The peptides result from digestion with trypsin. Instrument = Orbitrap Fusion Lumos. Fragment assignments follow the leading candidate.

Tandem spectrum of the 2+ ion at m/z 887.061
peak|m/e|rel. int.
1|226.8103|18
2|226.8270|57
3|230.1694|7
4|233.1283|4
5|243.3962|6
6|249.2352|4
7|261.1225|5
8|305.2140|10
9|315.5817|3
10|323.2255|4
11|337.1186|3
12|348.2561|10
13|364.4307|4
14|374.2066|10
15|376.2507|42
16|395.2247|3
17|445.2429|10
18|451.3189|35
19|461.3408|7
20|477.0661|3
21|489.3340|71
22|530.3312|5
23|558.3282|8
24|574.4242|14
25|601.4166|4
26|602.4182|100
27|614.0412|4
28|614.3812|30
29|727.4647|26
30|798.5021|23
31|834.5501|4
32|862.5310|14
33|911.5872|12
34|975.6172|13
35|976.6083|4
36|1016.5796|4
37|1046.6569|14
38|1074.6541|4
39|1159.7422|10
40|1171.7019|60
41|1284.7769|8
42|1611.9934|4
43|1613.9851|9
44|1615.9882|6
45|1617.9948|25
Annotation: {"233.1283": "int PY-CO", "261.1225": "int PY", "305.2140": "intact tag", "348.2561": "a1", "374.2066": "int LPY", "376.2507": "b1", "445.2429": "int PYLA", "451.3189": "y1", "461.3408": "a2", "489.3340": "b2", "558.3282": "int PYLAL", "574.4242": "a3", "602.4182": "b3", "614.3812": "y2", "727.4647": "y3", "798.5021": "y4", "862.5310": "b5", "911.5872": "y5", "975.6172": "b6", "1046.6569": "b7", "1074.6541": "y6", "1159.7422": "b8", "1171.7019": "y7", "1284.7769": "y8"}
Putative peptide: (+304.21)-ALLPYLALYK(+304.21) - near certain
Modified residues: a TMTpro tag on the N-terminus and a TMTpro tag on K10 | Share of listed intensity explained: 75% | Cleavages seen: 9 of 9 | Observed mass: 1772.107 Da